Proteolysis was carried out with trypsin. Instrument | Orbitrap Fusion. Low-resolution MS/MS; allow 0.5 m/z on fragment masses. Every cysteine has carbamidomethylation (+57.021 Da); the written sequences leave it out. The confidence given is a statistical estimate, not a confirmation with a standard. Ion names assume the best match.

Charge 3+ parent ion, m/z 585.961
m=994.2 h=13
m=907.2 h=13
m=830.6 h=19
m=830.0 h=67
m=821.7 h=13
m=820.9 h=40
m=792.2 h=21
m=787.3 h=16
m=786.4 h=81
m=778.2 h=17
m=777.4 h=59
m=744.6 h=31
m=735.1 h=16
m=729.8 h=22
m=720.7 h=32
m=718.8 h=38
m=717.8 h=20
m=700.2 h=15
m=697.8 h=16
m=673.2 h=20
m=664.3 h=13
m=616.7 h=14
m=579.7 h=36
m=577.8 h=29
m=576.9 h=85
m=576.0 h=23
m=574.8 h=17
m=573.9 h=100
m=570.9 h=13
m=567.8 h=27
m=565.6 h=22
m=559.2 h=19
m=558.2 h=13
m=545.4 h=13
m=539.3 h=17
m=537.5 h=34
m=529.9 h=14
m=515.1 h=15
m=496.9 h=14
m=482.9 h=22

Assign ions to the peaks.
b9²⁺ 482.9 | y4 576.9 | y4 M+1 577.8 | prec-H2O³⁺ 579.7 | y11²⁺ 616.7 | y12²⁺ 673.2 | b14-H2O²⁺ 717.8 | y13²⁺ 729.8 | y6 735.1 | y14²⁺ 786.4 | y7 792.2 | y15²⁺ 830.0 | y8 907.2 | y9 994.2

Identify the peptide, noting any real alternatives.
  PSILLHTSDGGTSWER [high, 99%]

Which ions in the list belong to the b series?
b9.

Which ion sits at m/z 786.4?
m/z 786.4, ion y14²⁺, the last 14 residues (ILLHTSDGGTSWER), charge 2+.